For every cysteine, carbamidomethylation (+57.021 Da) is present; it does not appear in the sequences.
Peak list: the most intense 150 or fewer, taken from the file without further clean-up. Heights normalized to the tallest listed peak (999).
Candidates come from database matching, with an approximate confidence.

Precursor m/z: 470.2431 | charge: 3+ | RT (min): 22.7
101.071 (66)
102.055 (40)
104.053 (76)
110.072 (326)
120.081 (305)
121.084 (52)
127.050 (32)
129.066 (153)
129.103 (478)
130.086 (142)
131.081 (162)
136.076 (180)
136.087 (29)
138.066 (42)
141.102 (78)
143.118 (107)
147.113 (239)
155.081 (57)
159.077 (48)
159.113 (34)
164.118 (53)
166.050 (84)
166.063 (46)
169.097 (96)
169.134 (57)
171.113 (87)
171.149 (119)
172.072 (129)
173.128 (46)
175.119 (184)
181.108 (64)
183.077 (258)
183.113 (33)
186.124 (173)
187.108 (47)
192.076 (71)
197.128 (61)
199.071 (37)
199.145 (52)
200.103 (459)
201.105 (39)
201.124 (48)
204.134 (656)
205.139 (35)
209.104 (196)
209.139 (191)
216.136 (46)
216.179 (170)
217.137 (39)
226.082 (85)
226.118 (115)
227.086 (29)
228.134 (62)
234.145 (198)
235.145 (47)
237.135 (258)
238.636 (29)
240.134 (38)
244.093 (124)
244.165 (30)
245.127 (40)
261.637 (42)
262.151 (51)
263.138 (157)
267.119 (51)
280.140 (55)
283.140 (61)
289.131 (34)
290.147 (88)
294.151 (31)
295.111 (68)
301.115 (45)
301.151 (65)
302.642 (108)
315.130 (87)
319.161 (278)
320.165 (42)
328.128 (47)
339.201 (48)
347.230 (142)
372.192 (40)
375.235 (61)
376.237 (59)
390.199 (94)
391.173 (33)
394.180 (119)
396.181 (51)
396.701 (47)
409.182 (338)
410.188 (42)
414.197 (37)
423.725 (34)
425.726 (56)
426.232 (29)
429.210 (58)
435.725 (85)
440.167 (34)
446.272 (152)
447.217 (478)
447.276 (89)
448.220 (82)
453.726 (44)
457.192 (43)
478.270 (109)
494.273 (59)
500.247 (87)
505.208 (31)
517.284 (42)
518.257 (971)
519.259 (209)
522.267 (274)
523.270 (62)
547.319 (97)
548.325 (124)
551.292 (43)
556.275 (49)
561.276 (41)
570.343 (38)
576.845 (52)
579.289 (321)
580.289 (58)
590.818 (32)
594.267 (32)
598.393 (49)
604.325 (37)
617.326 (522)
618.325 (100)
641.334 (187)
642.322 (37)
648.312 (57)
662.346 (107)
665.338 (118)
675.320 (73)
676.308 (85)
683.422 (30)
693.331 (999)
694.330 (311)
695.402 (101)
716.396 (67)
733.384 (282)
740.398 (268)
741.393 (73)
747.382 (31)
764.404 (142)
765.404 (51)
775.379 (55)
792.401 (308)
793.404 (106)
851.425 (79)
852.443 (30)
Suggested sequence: HVGDLGNVVAGADGK
Estimated probability: 99%
Modifications: none
Calculated mass: 1407.7106 Da
Intensity explained: 61%
Cleavages seen: 12 of 14
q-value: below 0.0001
Protein match: Superoxide dismutase [Cu-Zn] (A0A068Y2L5)
Interpreted peaks:
693.331	b_7
518.257	y_6
204.134	y_2
617.326	y_7
129.103	y_1-H2O
447.217	y_5
200.103	int AGA
409.182	b_4
110.072	Imm-H
579.289	b_6
694.330	b_7 M+1
792.401	b_8
319.161	y_3
522.267	b_5
237.135	b_2
147.113	y_1
519.259	y_6 M+1
209.139	a_2
186.124	y_2-H2O
129.066	int AG
130.086	y_1-NH3
764.404	a_8
172.072	int GN
244.093	int GAD
171.149	int VV-CO
665.338	a_7
143.118	int LG-CO
793.404	b_8 M+1
618.325	y_7 M+1
390.199	y_4
290.147	b_6++
171.113	int LG
500.247	y_6-H2O
315.130	int AGAD
676.308	b_7-NH3
448.220	y_5 M+1
675.320	b_7-H2O
716.396	y_8
101.071	int AG-CO
301.151	y_3-H2O
523.270	b_5 M+1
228.134	int VAG
494.273	a_5
429.210	y_5-H2O
580.289	b_6 M+1
775.379	b_8-NH3
199.145	int VV
765.404	a_8 M+1
396.701	b_8++
187.108	y_2-NH3
301.115	int GADG
551.292	a_6
410.188	b_4 M+1
261.637	b_5++
320.165	y_3 M+1
561.276	b_6-H2O
372.192	y_4-H2O
201.105	int AGA M+1
205.139	y_2 M+1
391.173	b_4-H2O

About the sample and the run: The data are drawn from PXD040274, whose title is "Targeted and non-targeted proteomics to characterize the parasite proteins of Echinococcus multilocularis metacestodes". Organism: Echinococcus multilocularis. Conditions of this sample: material: metacestode vesicle tissue; method: nanoLC C18, Q Exactive, data-dependent label-free. Cleaved with trypsin. Peptide fragmentation: HCD.